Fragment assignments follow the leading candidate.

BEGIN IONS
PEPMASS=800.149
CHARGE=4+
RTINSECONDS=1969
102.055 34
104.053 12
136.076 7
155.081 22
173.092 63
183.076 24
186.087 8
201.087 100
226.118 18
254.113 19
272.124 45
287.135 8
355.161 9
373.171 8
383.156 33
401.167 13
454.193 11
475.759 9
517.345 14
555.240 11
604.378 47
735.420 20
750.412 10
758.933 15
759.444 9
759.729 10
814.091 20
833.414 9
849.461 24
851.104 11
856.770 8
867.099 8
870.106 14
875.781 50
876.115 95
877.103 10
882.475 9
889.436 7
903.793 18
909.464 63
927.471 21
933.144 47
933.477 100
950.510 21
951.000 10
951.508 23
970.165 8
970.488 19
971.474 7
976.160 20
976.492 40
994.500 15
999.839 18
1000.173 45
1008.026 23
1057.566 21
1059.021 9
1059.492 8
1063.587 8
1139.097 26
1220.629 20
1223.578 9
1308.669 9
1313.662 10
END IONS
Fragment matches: 517.345 is y4 | 604.378 is y5 +S | 735.420 is y6 +M | 849.461 is y7 +N | 950.510 is y8 +T | 475.759 is y8^2 | 1063.587 is y9 +L | 1308.669 is y12 +GGM | 882.475 is y15^2 +RWL | 951.000 is y16^2 +H | 1008.026 is y17^2 +N | 1057.566 is y18^2 +V | 1139.097 is y19^2 +Y | 759.729 is y19^3 | 1220.629 is y20^2 +Y | 814.091 is y20^3 | 856.770 is y21^3 +Q | 875.781 is y22^3 +G | 909.464 is y23^3 +T | 933.144 is y24^3 +A | 976.160 is y25^3 +E | 999.839 is y26^3 +A | 201.087 is b2 +EA | 272.124 is b3 +A | 401.167 is b4 +E | 933.477 is y8-NH3 | 183.076 is b2-H2O | 254.113 is b3-H2O | 383.156 is b4-H2O | 454.193 is b5-H2O | 555.240 is b6-H2O | 1059.492 is b19-NH3^2 | 1223.578 is b22-NH3^2 | 102.055 is a1 | 173.092 is a2 | 373.171 is a4 | 186.087 is internal GQ | 287.135 is internal TGQ | 104.053 is immonium M | 136.076 is immonium Y | 876.115 is y22^3 iso1 | 951.508 is y16^2 iso1 | 976.492 is y25^3 iso1 | 1000.173 is y26^3 iso1
Top candidate: EAAEATGQYYVNHRWLGGMLTNMSTIRK
Confidence in the match: near certain, 99%
Runners-up: nothing close
Modified residues: none
Share of listed intensity explained: 83%
Bond coverage: 19 of 27
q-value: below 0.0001
From protein: Small ribosomal subunit protein uS2 (rpsB, B2UPX6)
Organism: Akkermansia muciniphila
Measured neutral mass: 3196.567 Da

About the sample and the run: Species of origin: Akkermansia muciniphila ATCC BAA-835. Experimental condition: strain: MucT (ATCC BAA-835); material: cells; medium: basal medium; treatment: vehicle control; time: 21 h. Proteins were cut into peptides with trypsin. For these measurements the instrument was Orbitrap Exploris 480 and fragmentation was done by HCD.